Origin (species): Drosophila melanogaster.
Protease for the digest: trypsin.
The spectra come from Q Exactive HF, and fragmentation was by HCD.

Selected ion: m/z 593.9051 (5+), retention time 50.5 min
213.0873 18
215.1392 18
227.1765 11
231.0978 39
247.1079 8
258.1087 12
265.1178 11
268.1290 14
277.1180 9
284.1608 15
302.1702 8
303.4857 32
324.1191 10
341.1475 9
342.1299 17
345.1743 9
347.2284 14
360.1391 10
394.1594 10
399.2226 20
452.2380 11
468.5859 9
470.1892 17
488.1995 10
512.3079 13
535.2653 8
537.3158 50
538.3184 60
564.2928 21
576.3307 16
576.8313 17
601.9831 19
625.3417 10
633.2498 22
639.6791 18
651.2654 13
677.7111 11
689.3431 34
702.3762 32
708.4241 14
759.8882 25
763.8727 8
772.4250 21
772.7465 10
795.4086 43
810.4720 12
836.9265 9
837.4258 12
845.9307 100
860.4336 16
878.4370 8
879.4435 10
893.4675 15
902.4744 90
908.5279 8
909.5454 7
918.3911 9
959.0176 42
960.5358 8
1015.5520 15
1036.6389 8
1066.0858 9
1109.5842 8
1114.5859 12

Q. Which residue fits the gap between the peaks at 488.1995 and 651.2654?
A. The residue matching the gap of 163.0659 is tyrosine (Y), residue mass 163.0633.

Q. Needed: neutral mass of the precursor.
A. 2964.489 Da, obtained as 5 × (m/z − 1.00728).

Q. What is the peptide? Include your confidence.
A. GAETEYPSTLILTADHDDRVSPLHSLK, 0.99

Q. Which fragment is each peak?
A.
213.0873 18 ET-H2O internal
215.1392 18 TL internal
227.1765 11 LI internal
231.0978 39 ET internal
247.1079 8 n/a
258.1087 12 b3
265.1178 11 n/a
268.1290 14 n/a
277.1180 9 n/a
284.1608 15 VSP internal
302.1702 8 STL internal
303.4857 32 n/a
324.1191 10 n/a
341.1475 9 b4-H2O
342.1299 17 ETE-H2O internal
345.1743 9 n/a
347.2284 14 y3
360.1391 10 ETE internal
394.1594 10 TEY internal
399.2226 20 PSTL internal
452.2380 11 n/a
468.5859 9 y12+++
470.1892 17 b5-H2O
488.1995 10 b5
512.3079 13 PSTLI internal
535.2653 8 n/a
537.3158 50 n/a
538.3184 60 n/a
564.2928 21 y15+++
576.3307 16 y10++
576.8313 17 y10++ iso1
601.9831 19 y16+++
625.3417 10 n/a
633.2498 22 b6-H2O
639.6791 18 y17+++
651.2654 13 b6
677.7111 11 n/a
689.3431 34 n/a
702.3762 32 y12++
708.4241 14 n/a
759.8882 25 y13++
763.8727 8 n/a
772.4250 21 y21+++
772.7465 10 n/a
795.4086 43 y14++
810.4720 12 n/a
836.9265 9 y15-H2O++
837.4258 12 y15-NH3++
845.9307 100 y15++
860.4336 16 n/a
878.4370 8 n/a
879.4435 10 n/a
893.4675 15 y16-H2O++
902.4744 90 y16++
908.5279 8 n/a
909.5454 7 n/a
918.3911 9 b9-H2O
959.0176 42 y17++
960.5358 8 n/a
1015.5520 15 y18++
1036.6389 8 y9
1066.0858 9 y19++
1109.5842 8 y20++
1114.5859 12 n/a